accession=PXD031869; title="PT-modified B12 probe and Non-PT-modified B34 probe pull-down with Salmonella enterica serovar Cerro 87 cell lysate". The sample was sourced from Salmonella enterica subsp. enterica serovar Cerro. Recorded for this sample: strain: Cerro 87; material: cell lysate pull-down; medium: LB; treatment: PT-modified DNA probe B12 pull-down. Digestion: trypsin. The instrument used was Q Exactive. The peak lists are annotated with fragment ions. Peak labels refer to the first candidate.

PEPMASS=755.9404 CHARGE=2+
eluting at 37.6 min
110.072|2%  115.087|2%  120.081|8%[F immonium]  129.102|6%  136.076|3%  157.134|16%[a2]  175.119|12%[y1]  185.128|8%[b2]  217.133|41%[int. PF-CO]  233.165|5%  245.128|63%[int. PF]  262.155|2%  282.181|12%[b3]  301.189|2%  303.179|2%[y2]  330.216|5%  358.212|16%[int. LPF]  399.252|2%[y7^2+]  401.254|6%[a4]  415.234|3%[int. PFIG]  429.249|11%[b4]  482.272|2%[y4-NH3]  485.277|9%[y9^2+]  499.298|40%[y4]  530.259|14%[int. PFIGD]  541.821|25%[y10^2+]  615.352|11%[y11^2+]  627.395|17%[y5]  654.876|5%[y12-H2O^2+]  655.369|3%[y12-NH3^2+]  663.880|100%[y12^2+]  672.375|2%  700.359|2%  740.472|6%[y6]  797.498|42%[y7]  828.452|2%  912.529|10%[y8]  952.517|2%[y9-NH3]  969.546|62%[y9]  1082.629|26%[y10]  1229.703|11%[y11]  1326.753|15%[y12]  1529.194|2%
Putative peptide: ALPFIGDGLKPVQR
Chance of being right: 0.99
Modified residues: none
Chemical formula: C70H115N19O18
Calculated monoisotopic mass: 1509.8667 Da
Mass error: -0.3 ppm
Matched intensity: 95%
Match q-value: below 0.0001